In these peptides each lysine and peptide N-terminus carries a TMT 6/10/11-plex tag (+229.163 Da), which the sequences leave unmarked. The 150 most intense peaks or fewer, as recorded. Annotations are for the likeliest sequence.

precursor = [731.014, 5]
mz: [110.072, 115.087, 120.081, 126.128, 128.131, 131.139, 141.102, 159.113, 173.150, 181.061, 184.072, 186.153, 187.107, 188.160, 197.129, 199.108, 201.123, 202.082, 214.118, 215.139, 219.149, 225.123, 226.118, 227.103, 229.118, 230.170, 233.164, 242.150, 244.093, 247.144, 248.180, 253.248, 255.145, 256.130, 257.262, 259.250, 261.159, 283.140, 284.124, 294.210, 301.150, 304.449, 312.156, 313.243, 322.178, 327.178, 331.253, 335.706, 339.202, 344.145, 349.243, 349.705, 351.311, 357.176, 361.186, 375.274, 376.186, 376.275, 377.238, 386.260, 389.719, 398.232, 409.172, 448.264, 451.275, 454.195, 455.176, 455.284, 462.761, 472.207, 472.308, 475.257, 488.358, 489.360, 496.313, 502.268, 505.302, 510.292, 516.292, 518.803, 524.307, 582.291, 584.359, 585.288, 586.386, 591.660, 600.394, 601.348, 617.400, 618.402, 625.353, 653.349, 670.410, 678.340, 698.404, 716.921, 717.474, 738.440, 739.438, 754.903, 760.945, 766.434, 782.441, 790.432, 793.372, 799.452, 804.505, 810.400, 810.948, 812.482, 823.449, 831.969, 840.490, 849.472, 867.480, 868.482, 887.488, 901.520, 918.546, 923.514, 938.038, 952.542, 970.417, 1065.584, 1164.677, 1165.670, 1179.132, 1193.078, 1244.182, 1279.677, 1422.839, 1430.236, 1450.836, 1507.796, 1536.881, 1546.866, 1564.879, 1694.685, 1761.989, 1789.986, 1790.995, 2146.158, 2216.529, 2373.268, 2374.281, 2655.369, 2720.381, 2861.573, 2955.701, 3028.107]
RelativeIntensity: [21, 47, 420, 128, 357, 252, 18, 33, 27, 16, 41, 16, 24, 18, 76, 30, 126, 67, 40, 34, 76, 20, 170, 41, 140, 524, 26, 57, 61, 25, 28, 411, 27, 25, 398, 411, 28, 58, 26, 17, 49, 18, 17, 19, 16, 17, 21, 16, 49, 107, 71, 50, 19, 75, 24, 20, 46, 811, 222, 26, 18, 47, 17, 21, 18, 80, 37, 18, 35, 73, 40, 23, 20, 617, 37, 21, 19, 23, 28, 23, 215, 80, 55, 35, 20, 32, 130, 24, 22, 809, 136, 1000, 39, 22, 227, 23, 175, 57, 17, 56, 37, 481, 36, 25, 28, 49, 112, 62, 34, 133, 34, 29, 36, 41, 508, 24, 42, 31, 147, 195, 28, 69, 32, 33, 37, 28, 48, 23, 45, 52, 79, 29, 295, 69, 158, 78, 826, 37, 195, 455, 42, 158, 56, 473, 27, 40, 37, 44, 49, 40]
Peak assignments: 120.081 is imm(F); 126.128 is tag reporter; 128.131 is tag reporter; 131.139 is tag reporter; 159.113 is int(SV-CO); 184.072 is int(NS-H2O); 187.107 is int(SV); 197.129 is int(IT-H2O); 199.108 is int(TP); 201.123 is int(DL-CO); 202.082 is int(NS); 214.118 is int(VN); 215.139 is int(IT); 219.149 is int(FV-CO); 226.118 is int(PQ); 227.103 is int(PE); 229.118 is int(DL); 230.170 is intact tag; 233.164 is int(IF-CO); 242.150 is int(QL); 244.093 is int(QD); 247.144 is int(FV); 261.159 is int(IF); 283.140 is int(VNS-H2O); 301.150 is int(VNS); 339.202 is int(PQL); 344.145 is int(DLD); 349.243 is a1; 357.176 is int(LQD); 361.186 is int(FVN); 376.186 is int(DIF); 376.275 is y1; 377.238 is b1; 472.207 is int(QDLD); 472.308 is int(KN); 475.257 is int(DIFV); 489.360 is y2; 496.313 is a2; 524.307 is b2; 582.291 is int(PQLQD); 584.359 is int(PEK); 600.394 is y3-H2O; 601.348 is int(EKN); 618.402 is y3; 625.353 is a3; 653.349 is b3; 698.404 is int(PEKN); 716.921 is b8-H2O^2+; 717.474 is y4; 738.440 is a4; 739.438 is a4 isotope; 766.434 is b4; 804.505 is y5; 810.948 is y12^2+; 849.472 is b5-H2O; 867.480 is b5; 868.482 is b5 isotope; 901.520 is y6-NH3; 918.546 is y6; 923.514 is int(PEKNPQ); 1164.677 is y8; 1179.132 is b16-NH3^2+; 1244.182 is b17^2+; 1422.839 is a8; 1450.836 is b8; 1536.881 is a9; 1546.866 is b9-H2O; 1564.879 is b9; 1761.989 is a11; 1789.986 is b11; 1790.995 is b11 isotope; 2146.158 is b14
Potential peptides:
1. FFEITPEKNPQLQDLDIFVNSVEIK - firm, 99%
Modifications: only the fixed ones | Intensity explained: 75% | Backbone bonds with an ion: 17 of 24 | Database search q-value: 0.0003 | Measured neutral mass: 3650.034 Da | Order not shown by the fragments: P6-K8, P10-Q11, L12-Q13, L15-I17, F18-V19

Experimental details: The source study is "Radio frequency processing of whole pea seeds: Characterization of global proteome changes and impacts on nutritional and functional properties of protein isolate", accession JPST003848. The origin of the sample is Lathyrus oleraceus subsp. oleraceus. For digestion, trypsin was used. The instrument was Q Exactive.